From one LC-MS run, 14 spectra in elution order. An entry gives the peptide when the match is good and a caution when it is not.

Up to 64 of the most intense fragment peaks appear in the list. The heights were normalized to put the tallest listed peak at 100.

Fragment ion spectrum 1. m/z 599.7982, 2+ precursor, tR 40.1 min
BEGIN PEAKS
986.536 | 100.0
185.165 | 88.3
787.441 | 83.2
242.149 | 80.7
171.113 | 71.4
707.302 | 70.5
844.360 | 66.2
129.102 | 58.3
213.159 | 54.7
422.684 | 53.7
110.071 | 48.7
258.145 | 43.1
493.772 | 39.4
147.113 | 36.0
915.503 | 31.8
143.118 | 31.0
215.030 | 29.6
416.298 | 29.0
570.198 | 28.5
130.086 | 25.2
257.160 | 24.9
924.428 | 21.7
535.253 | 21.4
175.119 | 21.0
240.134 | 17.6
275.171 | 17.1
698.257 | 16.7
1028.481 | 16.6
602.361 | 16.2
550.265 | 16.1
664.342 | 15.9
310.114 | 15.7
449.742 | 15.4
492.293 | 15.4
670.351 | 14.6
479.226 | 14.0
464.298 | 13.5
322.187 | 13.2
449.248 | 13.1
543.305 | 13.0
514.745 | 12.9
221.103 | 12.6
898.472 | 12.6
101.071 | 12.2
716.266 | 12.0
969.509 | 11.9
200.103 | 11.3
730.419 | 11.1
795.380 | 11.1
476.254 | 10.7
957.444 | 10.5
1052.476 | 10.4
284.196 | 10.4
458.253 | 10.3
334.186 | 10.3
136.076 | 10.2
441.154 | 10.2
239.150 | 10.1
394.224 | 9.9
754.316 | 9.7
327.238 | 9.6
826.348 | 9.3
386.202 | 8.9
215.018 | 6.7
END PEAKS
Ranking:
- VAALHGDMEQK	near certain, 99%
Matched peaks: 147.113 y1 +K, 275.171 y2 +Q, 535.253 y4 +ME, 707.302 y6 +GD, 844.360 y7 +H, 422.684 y7^2, 957.444 y8 +L, 479.226 y8^2, 1028.481 y9 +A, 514.745 y9^2, 550.265 y10^2 +A, 171.113 b2 +VA, 242.149 b3 +A, 492.293 b5 +LH, 664.342 b7 +GD, 795.380 b8 +M, 924.428 b9 +E, 1052.476 b10 +Q, 129.102 y1-18, 130.086 y1-17, 257.160 y2-18, 258.145 y2-17, 386.202 y3-18, 826.348 y7-18, 143.118 a2, 464.298 a5, 310.114 int. HGD, 322.187 int. ALH, 441.154 int. HGDM, 101.071 Q immonium, 110.071 H immonium

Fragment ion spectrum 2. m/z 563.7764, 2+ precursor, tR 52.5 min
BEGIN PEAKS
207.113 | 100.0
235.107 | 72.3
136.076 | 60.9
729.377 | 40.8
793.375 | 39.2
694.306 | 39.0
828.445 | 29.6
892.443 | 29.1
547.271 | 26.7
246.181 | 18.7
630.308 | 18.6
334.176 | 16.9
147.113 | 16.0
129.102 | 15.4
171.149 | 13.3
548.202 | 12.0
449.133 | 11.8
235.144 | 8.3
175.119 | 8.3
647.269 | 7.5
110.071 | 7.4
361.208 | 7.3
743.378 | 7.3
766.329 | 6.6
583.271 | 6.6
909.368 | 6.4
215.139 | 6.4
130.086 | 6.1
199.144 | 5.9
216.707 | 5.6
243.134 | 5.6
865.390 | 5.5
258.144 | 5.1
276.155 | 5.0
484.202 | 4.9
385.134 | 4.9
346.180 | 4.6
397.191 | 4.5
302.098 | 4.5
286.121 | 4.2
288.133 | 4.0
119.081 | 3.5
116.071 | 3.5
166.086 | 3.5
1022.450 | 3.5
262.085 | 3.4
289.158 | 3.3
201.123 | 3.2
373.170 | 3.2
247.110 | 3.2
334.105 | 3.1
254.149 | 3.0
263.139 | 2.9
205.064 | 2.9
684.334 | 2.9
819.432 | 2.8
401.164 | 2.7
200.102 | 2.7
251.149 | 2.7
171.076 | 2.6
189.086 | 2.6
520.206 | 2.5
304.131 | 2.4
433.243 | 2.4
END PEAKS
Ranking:
- AYVVM[Oxidation]GEDVK	near certain, 99%
Matched peaks: 147.113 y1 +K, 246.181 y2 +V, 361.208 y3 +D, 547.271 y5 +GE, 694.306 y6 +M[Oxidation], 793.375 y7 +V, 397.191 y7^2, 892.443 y8 +V, 235.107 b2 +AY, 334.176 b3 +V, 433.243 b4 +V, 129.102 y1-18, 130.086 y1-17, 630.308 y6-64, 729.377 y7-64, 828.445 y8-64, 207.113 a2, 171.149 int. VV-28, 199.144 int. VV, 205.064 int. M[Oxidation]G, 235.144 int. YV-28, 247.110 int. VM[Oxidation], 263.139 int. YV, 302.098 int. GED, 304.131 int. VM[Oxidation]G, 334.105 int. M[Oxidation]GE, 346.180 int. VVM[Oxidation], 401.164 int. GEDV, 449.133 int. M[Oxidation]GED, 136.076 Y immonium

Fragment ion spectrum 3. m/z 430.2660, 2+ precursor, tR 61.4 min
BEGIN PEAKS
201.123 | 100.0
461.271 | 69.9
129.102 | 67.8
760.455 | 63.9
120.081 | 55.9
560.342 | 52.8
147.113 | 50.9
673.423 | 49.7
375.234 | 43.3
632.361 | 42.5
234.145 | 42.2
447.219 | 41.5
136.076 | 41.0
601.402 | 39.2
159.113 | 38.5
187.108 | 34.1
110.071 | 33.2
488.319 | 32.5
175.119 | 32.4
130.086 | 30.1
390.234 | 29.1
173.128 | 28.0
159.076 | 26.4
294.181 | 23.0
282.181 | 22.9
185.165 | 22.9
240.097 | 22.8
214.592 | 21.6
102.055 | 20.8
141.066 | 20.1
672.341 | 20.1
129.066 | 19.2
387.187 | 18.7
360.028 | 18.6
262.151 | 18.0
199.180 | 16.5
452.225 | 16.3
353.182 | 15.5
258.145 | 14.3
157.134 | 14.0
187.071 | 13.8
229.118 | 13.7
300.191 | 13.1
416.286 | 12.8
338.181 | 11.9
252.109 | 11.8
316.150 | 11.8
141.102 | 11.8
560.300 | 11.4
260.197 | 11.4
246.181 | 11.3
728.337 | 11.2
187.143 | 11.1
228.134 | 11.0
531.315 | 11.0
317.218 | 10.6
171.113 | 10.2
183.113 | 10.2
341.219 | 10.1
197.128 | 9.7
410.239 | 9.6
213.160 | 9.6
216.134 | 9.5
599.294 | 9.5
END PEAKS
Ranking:
- VSLVAGVSK	near certain, 98%
Matched peaks: 147.113 y1 +K, 234.145 y2 +S, 390.234 y4 +GV, 461.271 y5 +A, 560.342 y6 +V, 673.423 y7 +L, 760.455 y8 +S, 187.108 b2 +VS, 300.191 b3 +L, 129.102 y1-18, 130.086 y1-17, 216.134 y2-18, 282.181 b3-18, 159.113 a2, 228.134 int. VAG, 341.219 int. LVAG

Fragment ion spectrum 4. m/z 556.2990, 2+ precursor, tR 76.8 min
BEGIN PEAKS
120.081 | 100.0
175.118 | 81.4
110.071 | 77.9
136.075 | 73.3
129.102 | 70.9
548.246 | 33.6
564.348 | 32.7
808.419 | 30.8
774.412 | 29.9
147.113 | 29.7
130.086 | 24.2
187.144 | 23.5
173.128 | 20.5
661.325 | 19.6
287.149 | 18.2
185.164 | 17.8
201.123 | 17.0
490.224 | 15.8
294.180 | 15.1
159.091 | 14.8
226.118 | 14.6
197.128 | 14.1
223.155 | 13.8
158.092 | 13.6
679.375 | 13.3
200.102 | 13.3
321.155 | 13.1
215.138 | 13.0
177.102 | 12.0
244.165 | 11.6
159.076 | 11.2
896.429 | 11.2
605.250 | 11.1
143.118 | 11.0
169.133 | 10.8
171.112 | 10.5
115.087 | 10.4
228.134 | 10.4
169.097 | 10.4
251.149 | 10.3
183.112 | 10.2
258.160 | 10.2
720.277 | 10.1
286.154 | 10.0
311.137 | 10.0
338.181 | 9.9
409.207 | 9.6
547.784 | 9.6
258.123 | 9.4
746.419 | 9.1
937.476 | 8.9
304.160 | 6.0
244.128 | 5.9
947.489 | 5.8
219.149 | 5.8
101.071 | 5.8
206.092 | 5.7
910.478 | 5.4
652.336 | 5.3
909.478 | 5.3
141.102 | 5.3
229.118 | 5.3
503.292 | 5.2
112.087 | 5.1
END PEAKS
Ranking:
- FREDLLYR	very likely, 95%
Matched peaks: 175.118 y1 +R, 338.181 y2 +Y, 564.348 y4 +LL, 679.375 y5 +D, 808.419 y6 +E, 548.246 b4, 661.325 b5 +L, 774.412 b6 +L, 937.476 b7 +Y, 158.092 y1-17, 321.155 y2-17, 947.489 y7-17, 287.149 b2-17, 746.419 a6, 909.478 a7, 547.784 precursor-17^2, 201.123 int. DL-28, 229.118 int. DL, 112.087 R-17 immonium, 120.081 F immonium, 136.075 Y immonium, 910.478 a7 iso1

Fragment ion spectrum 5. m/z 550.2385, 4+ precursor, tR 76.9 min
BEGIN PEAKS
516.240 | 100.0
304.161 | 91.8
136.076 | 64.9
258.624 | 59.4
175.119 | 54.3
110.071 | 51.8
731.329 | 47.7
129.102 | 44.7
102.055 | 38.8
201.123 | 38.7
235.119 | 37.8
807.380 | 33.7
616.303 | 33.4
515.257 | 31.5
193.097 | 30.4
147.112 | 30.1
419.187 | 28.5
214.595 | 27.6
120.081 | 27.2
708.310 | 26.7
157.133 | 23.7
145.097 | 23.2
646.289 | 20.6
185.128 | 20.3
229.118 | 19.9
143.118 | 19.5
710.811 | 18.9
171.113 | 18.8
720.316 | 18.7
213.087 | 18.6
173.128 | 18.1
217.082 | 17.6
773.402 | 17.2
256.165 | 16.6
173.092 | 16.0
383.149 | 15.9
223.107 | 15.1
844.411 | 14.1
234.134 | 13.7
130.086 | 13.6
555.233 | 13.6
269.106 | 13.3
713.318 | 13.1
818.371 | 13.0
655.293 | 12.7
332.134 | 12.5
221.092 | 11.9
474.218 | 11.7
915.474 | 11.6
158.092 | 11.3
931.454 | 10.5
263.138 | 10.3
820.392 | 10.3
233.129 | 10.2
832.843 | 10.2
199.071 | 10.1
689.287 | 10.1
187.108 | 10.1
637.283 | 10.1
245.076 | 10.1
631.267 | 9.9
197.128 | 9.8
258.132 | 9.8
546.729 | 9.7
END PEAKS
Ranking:
- HPDIEDMRDISEEDPDER	very likely, 90%
Matched peaks: 175.119 y1 +R, 304.161 y2 +E, 419.187 y3 +D, 516.240 y4 +P, 258.624 y4^2, 631.267 y5 +D, 235.119 b2 +HP, 555.233 b9^2, 655.293 b11^2 +IS, 158.092 y1-17, 332.134 b3-18, 689.287 b6-18, 646.289 b11-18^2, 710.811 b12-18^2, 832.843 b14-18^2, 102.055 E immonium, 110.071 H immonium

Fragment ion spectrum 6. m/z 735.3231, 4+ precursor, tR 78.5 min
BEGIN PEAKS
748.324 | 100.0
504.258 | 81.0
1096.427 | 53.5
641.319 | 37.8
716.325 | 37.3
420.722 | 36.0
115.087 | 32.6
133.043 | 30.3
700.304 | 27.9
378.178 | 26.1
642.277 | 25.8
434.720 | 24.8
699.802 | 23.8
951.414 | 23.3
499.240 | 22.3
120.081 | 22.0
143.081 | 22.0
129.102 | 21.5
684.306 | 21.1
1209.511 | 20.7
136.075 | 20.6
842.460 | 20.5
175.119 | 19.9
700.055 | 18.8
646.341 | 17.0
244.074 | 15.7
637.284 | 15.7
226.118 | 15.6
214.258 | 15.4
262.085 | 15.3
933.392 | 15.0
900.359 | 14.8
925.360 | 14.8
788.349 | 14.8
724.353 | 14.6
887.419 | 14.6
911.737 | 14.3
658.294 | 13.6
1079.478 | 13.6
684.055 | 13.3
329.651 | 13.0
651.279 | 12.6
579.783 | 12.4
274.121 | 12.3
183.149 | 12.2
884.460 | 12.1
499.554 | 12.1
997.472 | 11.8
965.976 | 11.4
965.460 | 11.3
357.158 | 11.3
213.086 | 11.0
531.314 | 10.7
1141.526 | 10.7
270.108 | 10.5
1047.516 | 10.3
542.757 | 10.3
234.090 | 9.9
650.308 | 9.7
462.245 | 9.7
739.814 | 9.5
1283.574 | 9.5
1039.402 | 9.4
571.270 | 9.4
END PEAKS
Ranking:
- AAPQM[Oxidation]REPIESGC[Carbamidomethyl]PDGFQYM[Oxidation]HPTMR	very likely, 90%
Matched peaks: 175.119 y1 +R, 504.258 y4 +PTM, 641.319 y5 +H, 788.349 y6 +M[Oxidation], 951.414 y7 +Y, 1079.478 y8 +Q, 1283.574 y10 +GF, 642.277 y10^2, 699.802 y11^2 +D, 748.324 y12^2 +P, 900.359 y15^2 +SGC[Carbamidomethyl], 143.081 b2 +AA, 724.353 y6-64, 887.419 y7-64, 933.392 y7-18, 1209.511 y9-17, 716.325 y12-64^2, 739.814 y12-17^2, 115.087 a2, 270.108 int. PDG, 658.294 int. PQM[Oxidation]RE, 120.081 F immonium, 133.043 C(cam) immonium, 136.075 Y immonium, 700.304 y11^2 iso1

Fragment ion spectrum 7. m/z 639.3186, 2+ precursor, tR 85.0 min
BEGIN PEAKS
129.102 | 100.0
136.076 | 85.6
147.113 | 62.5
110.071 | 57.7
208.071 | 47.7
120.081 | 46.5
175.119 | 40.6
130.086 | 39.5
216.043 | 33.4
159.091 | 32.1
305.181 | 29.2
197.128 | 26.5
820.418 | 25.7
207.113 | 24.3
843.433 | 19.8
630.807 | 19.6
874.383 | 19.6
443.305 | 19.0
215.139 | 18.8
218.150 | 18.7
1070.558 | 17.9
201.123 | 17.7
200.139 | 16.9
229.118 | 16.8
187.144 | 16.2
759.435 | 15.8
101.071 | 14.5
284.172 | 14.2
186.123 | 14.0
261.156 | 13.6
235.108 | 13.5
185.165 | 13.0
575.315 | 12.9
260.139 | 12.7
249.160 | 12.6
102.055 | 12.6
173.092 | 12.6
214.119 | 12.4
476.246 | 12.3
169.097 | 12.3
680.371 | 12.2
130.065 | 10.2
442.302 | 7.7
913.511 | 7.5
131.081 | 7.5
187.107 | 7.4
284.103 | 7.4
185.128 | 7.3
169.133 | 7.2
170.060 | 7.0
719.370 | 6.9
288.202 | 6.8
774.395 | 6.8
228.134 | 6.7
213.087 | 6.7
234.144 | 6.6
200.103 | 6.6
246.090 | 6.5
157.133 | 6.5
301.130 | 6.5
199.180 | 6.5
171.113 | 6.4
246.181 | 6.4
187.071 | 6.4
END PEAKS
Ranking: none found

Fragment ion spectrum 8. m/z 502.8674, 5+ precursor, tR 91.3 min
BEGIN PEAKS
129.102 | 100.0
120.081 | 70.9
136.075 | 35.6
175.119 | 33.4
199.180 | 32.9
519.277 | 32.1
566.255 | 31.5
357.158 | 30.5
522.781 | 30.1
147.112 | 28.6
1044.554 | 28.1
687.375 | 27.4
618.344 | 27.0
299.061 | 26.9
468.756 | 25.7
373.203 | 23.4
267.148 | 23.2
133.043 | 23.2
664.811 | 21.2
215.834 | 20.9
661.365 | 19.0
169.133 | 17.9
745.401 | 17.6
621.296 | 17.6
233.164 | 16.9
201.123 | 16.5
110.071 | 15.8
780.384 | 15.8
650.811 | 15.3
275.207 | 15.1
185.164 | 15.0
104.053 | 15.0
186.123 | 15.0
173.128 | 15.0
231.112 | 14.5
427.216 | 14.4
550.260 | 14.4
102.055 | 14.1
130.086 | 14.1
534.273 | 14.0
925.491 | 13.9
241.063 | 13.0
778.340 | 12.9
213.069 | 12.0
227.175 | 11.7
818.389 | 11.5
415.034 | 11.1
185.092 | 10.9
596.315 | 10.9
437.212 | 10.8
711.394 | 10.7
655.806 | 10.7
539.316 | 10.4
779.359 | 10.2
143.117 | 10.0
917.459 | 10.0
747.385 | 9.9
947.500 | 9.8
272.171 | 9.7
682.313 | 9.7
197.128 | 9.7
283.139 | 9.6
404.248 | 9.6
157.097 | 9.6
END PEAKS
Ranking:
- C[Carbamidomethyl]PVAAIRPAMVDGKPSLEVDEKK	near certain, 99%
Matched peaks: 147.112 y1 +K, 275.207 y2 +K, 404.248 y3 +E, 519.277 y4 +D, 618.344 y5 +V, 747.385 y6 +E, 947.500 y8 +SL, 1044.554 y9 +P, 522.781 y9^2, 357.158 b3 +C[Carbamidomethyl]PV, 468.756 b9^2, 534.273 b10^2 +M, 129.102 y1-18, 130.086 y1-17, 133.043 a1, 427.216 int. PSLE, 102.055 E immonium, 104.053 M immonium

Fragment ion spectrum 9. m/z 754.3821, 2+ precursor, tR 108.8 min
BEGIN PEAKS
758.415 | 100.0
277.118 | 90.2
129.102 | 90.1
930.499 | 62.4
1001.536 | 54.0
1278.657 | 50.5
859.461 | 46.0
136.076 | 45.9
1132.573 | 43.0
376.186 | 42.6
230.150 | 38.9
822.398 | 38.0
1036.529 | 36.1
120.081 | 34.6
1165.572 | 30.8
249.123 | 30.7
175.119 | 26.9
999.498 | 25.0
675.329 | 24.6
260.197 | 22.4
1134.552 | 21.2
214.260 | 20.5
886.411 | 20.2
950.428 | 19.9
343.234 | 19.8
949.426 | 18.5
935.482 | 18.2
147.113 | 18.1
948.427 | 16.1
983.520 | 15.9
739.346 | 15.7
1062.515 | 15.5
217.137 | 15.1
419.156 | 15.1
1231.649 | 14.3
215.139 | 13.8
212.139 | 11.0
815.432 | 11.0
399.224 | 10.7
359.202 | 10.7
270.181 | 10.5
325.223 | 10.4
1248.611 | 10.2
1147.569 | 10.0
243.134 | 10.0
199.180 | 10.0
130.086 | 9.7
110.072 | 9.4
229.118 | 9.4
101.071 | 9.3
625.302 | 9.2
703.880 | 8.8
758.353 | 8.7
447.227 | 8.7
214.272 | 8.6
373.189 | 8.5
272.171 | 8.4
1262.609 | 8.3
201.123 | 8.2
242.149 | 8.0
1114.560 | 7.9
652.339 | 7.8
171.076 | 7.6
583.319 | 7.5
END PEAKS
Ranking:
- FEVMAATPTLSNAR	near certain, 99%
Matched peaks: 175.119 y1 +R, 447.227 y4 +SNA, 758.415 y7 +PTL, 859.461 y8 +T, 930.499 y9 +A, 1001.536 y10 +A, 1132.573 y11 +M, 1231.649 y12 +V, 277.118 b2 +FE, 376.186 b3 +V, 1262.609 b12, 983.520 y10-18, 1114.560 y11-18, 249.123 a2, 373.189 int. VMAA, 399.224 int. PTLS, 120.081 F immonium

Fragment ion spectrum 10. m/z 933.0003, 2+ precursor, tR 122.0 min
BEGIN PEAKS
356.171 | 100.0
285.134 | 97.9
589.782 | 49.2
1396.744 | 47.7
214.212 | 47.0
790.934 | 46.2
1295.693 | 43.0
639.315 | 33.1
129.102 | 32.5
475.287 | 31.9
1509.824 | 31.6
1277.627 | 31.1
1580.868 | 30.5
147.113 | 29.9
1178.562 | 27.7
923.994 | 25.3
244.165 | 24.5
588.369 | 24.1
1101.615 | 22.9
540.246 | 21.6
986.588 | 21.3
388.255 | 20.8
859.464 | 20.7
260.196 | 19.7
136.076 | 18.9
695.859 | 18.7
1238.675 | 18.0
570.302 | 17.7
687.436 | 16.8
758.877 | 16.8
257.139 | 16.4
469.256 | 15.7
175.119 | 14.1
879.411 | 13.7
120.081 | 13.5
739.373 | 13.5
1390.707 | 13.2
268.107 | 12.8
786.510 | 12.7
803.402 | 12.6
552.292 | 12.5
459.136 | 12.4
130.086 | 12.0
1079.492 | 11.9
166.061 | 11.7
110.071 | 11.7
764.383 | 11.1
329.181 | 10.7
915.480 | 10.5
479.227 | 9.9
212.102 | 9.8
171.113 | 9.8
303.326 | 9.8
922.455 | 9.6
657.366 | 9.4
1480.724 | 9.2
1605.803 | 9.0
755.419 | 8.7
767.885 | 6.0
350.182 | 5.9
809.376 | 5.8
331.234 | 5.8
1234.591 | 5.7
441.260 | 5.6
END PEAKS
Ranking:
- FHALTGHDAEVVLSGALK	near certain, 99%
Matched peaks: 147.113 y1 +K, 260.196 y2 +L, 331.234 y3 +A, 388.255 y4 +G, 475.287 y5 +S, 588.369 y6 +L, 687.436 y7 +V, 786.510 y8 +V, 986.588 y10 +AE, 1101.615 y11 +D, 1238.675 y12 +H, 1295.693 y13 +G, 1396.744 y14 +T, 1509.824 y15 +L, 755.419 y15^2, 1580.868 y16 +A, 790.934 y16^2, 859.464 y17^2 +H, 285.134 b2 +FH, 356.171 b3 +A, 469.256 b4 +L, 570.302 b5 +T, 764.383 b7 +GH, 879.411 b8 +D, 1079.492 b10 +AE, 540.246 b10^2, 1178.562 b11 +V, 589.782 b11^2, 1277.627 b12 +V, 639.315 b12^2, 1390.707 b13 +L, 695.859 b13^2, 739.373 b14^2 +S, 767.885 b15^2 +G, 1605.803 b16 +A, 803.402 b16^2, 129.102 y1-18, 130.086 y1-17, 552.292 b5-18, 758.877 b15-18^2, 257.139 a2, 441.260 a4, 923.994 precursor-18^2, 329.181 int. LSGA, 110.071 H immonium, 120.081 F immonium

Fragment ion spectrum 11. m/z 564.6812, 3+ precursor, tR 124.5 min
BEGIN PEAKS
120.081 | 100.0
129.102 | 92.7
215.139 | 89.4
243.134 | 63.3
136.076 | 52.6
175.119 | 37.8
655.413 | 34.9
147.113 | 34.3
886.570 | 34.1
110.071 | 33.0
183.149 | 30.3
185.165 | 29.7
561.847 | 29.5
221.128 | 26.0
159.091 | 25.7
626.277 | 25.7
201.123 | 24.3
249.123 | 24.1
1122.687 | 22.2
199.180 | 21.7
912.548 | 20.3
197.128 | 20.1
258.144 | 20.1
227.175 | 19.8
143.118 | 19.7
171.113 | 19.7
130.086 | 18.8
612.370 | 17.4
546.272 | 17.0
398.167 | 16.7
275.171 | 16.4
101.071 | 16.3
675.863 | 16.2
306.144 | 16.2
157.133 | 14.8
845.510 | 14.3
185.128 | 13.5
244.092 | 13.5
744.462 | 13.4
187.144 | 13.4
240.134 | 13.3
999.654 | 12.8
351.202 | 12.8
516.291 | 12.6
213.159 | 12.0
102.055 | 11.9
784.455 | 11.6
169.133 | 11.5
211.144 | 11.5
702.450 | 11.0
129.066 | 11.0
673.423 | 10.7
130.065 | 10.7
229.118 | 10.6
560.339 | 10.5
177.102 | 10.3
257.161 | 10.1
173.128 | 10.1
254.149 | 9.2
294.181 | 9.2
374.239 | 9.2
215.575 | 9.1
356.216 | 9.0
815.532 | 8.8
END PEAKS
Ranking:
- IEILTPIKEPVLAQK	near certain, 99%
Matched peaks: 147.113 y1 +K, 275.171 y2 +Q, 655.413 y6, 784.455 y7 +E, 912.548 y8 +K, 1122.687 y10 +PI, 561.847 y10^2, 612.370 y11^2 +T, 243.134 b2 +IE, 356.216 b3 +I, 129.102 y1-18, 130.086 y1-17, 257.161 y2-18, 258.144 y2-17, 215.139 a2, 101.071 Q immonium, 102.055 E immonium

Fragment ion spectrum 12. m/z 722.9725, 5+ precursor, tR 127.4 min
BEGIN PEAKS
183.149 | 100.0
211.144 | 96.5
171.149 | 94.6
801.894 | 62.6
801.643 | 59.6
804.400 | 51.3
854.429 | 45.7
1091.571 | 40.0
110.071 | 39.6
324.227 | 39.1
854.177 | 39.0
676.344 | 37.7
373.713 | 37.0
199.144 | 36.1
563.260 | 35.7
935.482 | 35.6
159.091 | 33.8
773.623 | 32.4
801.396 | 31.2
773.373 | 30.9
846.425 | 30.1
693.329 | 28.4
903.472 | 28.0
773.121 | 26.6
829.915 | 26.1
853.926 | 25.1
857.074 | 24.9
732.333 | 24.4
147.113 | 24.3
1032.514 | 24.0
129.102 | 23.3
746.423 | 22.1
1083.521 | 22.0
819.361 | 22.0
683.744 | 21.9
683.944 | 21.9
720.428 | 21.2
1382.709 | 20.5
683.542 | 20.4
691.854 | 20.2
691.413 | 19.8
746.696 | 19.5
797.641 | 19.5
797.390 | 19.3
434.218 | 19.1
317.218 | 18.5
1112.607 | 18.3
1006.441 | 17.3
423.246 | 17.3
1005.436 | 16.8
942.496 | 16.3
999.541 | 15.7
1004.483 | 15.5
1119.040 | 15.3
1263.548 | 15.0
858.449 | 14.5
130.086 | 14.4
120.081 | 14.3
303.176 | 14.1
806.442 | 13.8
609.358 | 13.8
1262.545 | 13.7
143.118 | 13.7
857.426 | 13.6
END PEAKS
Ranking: no reliable match

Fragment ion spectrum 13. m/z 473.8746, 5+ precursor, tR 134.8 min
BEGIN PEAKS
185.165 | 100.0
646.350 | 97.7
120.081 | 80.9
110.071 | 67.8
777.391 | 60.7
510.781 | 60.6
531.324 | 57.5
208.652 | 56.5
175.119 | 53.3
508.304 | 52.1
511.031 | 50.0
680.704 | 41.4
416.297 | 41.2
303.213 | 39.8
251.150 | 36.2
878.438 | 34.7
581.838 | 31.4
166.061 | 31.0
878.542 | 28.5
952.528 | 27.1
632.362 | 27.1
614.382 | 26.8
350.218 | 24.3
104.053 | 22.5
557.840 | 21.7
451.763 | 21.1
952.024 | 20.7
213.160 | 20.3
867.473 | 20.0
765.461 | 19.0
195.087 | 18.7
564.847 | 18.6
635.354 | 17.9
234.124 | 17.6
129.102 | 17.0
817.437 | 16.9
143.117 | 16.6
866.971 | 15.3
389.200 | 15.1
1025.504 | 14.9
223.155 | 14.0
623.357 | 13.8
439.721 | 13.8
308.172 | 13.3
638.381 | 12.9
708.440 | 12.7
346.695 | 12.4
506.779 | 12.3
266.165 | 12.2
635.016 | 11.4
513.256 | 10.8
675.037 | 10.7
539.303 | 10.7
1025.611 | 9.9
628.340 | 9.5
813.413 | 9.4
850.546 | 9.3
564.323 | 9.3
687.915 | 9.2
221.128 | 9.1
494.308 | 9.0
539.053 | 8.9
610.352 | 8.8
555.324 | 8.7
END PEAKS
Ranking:
- LVIHGLVERPLIFTMDDLKR	near certain, 99%
Matched peaks: 175.119 y1 +R, 303.213 y2 +K, 416.297 y3 +L, 208.652 y3^2, 531.324 y4 +D, 266.165 y4^2, 646.350 y5 +D, 777.391 y6 +M, 389.200 y6^2, 878.438 y7 +T, 439.721 y7^2, 1025.504 y8 +F, 513.256 y8^2, 817.437 y13^2, 866.971 y14^2 +V, 952.024 y16^2 +GL, 635.016 y16^3, 680.704 y17^3 +H, 213.160 b2 +LV, 557.840 b10^2, 614.382 b11^2 +L, 628.340 y5-18, 185.165 a2, 195.087 int. HG, 223.155 int. IH-28, 251.150 int. IH, 308.172 int. IHG, 350.218 int. VIH, 104.053 M immonium, 110.071 H immonium, 120.081 F immonium, 635.354 y16^3 iso1, 867.473 y14^2 iso1, 952.528 y16^2 iso1

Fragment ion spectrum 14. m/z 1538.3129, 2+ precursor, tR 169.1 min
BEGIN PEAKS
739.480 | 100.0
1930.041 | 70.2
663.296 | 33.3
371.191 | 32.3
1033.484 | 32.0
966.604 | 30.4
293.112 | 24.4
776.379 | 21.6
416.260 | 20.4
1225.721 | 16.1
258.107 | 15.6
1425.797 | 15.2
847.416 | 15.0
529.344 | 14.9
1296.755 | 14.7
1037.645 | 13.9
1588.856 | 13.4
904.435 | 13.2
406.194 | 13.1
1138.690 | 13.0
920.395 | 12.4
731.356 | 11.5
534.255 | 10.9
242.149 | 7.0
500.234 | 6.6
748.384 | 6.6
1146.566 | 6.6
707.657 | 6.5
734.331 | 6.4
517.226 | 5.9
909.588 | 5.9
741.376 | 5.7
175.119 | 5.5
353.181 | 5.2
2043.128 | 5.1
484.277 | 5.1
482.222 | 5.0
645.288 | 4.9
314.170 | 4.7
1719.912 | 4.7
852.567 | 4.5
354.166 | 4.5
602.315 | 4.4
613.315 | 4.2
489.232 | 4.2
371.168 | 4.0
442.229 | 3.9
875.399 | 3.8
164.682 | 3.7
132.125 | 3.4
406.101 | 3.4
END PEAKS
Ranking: no peptide assigned

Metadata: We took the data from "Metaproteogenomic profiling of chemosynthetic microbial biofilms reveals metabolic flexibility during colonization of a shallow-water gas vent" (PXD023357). Conditions of this sample: organism: microbial mat metagenome (Epsilon- and Gammaproteobacteria); material: filamentous microbial biofilm; setting: shallow-water marine gas vent, about 3 m depth; extract: total protein, Laemmli buffer and urea, in-gel trypsin digest; method: label-free nanoLC-MS/MS, C18, Q Exactive HF, data-dependent acquisition. The enzyme used for digestion was trypsin.